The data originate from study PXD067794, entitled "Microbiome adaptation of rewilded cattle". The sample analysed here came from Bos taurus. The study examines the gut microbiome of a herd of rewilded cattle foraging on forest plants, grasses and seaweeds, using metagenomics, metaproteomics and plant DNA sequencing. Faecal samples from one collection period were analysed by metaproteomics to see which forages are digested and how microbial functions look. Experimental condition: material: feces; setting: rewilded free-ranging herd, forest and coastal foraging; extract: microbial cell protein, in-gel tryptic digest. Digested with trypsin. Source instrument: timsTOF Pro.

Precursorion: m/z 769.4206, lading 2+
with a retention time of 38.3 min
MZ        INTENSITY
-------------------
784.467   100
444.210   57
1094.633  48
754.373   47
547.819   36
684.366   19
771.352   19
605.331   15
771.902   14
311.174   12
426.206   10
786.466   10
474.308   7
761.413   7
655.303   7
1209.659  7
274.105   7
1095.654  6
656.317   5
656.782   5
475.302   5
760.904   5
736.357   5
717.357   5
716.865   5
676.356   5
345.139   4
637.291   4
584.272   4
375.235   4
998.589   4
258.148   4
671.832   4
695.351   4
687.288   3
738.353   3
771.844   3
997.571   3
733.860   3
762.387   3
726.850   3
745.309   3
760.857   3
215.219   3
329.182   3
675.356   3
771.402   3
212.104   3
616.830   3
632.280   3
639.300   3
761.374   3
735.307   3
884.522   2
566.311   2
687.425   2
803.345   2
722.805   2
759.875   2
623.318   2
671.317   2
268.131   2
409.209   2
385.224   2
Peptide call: AVSADPNVPNVVVTR
Confidence in the match: confident, 99%
Modifications: none
Theoretical neutral mass: 1536.8260 Da
Mass error: +0.4 ppm
Matched intensity: 68%
Measured neutral mass: 1536.827 Da
Residues whose order the peaks leave open: A1-V2, P9-V11, V13-R15
Peak annotations: internal PN 212.104, b3 258.148, internal SAD 274.105, b4-18 311.174, b4 329.182, y3 375.235, b5 444.210, y4 474.308, y10^2 547.819, y11^2 605.331, b7-18 637.291, b7 655.303, y13-18^2 675.356, y13^2 684.366, b8-18 736.357, b8 754.373, parent-17^2 760.904, y7 784.467, y9 997.571, y10 1094.633, y11 1209.659